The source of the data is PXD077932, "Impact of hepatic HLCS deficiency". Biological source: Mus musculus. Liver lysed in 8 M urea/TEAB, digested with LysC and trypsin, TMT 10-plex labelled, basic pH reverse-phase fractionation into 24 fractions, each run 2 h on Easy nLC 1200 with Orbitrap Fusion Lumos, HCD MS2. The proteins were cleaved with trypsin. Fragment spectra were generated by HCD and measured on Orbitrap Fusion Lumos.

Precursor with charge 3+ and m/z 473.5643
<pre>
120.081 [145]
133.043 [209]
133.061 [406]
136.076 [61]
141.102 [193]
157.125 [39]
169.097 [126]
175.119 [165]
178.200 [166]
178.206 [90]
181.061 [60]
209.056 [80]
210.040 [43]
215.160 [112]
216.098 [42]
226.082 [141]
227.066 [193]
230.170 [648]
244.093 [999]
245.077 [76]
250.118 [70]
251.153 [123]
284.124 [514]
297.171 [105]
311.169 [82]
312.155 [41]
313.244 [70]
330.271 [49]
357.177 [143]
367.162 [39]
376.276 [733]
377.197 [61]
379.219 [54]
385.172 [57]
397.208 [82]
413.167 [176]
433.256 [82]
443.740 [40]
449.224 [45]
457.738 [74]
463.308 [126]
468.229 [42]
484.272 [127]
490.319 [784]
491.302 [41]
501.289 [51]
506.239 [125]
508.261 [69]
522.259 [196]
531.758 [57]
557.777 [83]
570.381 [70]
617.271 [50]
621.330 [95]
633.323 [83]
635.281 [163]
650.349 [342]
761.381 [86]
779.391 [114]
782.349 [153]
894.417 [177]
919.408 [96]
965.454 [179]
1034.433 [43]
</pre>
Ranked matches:
1) DQLPADEC[Carbamidomethyl]NK[TMT6plex] [99%]
Modified residues: carbamidomethylation on C8 and a TMT 6/10/11-plex tag on K10; Theoretical neutral mass: 1417.6710 Da; Error: +0.0 ppm; Explained intensity: 61%; Cleavages seen: 8 of 9; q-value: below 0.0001; Residues the ladder does not order: D1-Q2
Matched peaks:
| m/z | ion |
|---|---|
| 376.28 | y1 |
| 490.32 | y2 |
| 650.35 | y3 |
| 779.39 | y4 |
| 894.42 | y5 |
| 965.45 | y6 |
| 531.76 | y7²⁺ |
| 244.09 | b2 |
| 357.18 | b3 |
| 633.32 | y3-NH3 |
| 761.38 | y4-H2O |
| 226.08 | b2-H2O |
| 227.07 | b2-NH3 |
| 216.10 | a2 |
| 141.10 | internal PA-CO |
| 169.10 | internal PA |
| 245.08 | internal DE |
| 284.12 | internal PAD |
| 397.21 | internal LPAD |
| 413.17 | internal PADE |
| 133.04 | imm. C(cam) |
| 230.17 | tag ion |